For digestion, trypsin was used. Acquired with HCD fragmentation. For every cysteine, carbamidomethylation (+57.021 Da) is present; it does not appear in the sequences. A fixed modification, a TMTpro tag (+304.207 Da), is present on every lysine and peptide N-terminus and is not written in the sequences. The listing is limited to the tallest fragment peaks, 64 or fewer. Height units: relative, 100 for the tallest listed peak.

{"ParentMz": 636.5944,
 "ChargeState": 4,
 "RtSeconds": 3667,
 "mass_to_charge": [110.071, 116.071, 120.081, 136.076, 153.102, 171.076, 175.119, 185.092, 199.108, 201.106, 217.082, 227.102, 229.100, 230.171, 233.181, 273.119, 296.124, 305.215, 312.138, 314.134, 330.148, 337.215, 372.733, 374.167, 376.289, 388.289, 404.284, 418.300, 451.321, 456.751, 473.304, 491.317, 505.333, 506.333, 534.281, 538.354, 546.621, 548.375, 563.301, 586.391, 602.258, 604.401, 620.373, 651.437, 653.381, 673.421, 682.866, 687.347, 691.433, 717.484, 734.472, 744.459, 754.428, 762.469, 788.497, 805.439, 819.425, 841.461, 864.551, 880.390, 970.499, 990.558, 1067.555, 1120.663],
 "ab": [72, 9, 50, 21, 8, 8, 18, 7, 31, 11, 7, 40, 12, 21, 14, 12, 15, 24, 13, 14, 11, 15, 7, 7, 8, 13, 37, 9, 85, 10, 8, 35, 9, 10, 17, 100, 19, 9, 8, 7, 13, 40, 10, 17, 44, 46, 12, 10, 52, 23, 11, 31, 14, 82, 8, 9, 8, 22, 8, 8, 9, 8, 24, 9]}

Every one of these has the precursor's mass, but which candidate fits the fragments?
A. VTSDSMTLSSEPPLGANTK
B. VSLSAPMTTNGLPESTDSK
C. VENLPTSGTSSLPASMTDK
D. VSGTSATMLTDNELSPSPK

It's B: VSLSAPMTTNGLPESTDSK.

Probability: 99%
Peak assignments: 199.11 is internal PE-CO, 201.11 is internal PM-CO, 217.08 is internal ES, 227.10 is internal PE, 229.10 is internal PM, 273.12 is internal TNG, 296.12 is internal PES-H2O, 305.22 is tag ion, 312.14 is internal PMT-H2O, 314.13 is internal PES, 330.15 is internal PMT, 374.17 is internal TTNG, 376.29 is a1, 404.28 is b1, 451.32 is y1, 473.30 is b2-H2O, 491.32 is b2, 534.28 is y7++, 538.35 is y2, 586.39 is b3-H2O, 602.26 is internal PMTTNG, 604.40 is b3, 653.38 is y3, 673.42 is b4-H2O, 691.43 is b4, 734.47 is a5, 744.46 is b5-H2O, 754.43 is y4, 762.47 is b5, 841.46 is y5, 970.50 is y6, 990.56 is b7, 1067.56 is y7